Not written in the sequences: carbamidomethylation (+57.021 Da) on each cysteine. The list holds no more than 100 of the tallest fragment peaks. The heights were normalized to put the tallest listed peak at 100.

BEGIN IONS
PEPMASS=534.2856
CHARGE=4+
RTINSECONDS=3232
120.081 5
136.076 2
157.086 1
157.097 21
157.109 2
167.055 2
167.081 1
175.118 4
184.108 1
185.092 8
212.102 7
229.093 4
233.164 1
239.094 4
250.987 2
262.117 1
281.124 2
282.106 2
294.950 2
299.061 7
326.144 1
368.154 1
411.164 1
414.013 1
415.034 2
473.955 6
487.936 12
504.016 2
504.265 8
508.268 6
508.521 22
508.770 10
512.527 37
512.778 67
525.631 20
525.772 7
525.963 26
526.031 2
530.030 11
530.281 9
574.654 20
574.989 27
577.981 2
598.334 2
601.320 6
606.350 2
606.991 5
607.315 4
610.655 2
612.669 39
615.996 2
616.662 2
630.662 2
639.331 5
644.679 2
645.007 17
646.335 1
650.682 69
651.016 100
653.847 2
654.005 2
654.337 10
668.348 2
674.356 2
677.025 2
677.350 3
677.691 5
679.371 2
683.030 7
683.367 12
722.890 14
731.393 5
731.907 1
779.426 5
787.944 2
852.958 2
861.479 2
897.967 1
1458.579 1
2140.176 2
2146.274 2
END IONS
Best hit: SPNNFLSYYRLTRFLSR (prob. 99%)
Modified residues: none; Calculated mass: 2133.1120 Da; Mass error: +0.6 ppm; Share of listed intensity explained: 75%; Bond coverage: 8 of 16; Protein: G1/S-specific cyclin-D1 (CCND1, P24385); Species: Homo sapiens; Order not fixed by the main ion series: S7-Y8, Y9-S16
Ion assignments: 120.081 F immonium | 136.076 Y immonium | 157.097 a(2) | 157.109 y(1)-H2O | 167.081 b(2)-H2O | 175.118 y(1) | 185.092 b(2) | 281.124 b(3)-H2O | 282.106 b(3)-NH3 | 326.144 internal PNN | 487.936 y(11)^3 | 512.527 y(16)^4 | 512.778 y(16)^4+i | 525.631 y(12)^3 | 525.963 y(12)^3+i | 530.030 parent-NH3^4 | 530.281 parent-NH3^4+i | 574.654 y(13)^3 | 574.989 y(13)^3+i | 606.350 y(9)^2 | 612.669 y(14)^3 | 650.682 y(15)^3 | 651.016 y(15)^3+i | 654.005 b(16)^3 | 679.371 y(10)-NH3^2 | 683.030 y(16)^3 | 683.367 y(16)^3+i | 722.890 y(11)-NH3^2 | 731.393 y(11)^2 | 779.426 y(12)-NH3^2 | 787.944 y(12)^2 | 852.958 y(13)-NH3^2 | 861.479 y(13)^2

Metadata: The sample was taken from Homo sapiens. The proteins had been digested by trypsin. Fragment ions were generated by HCD.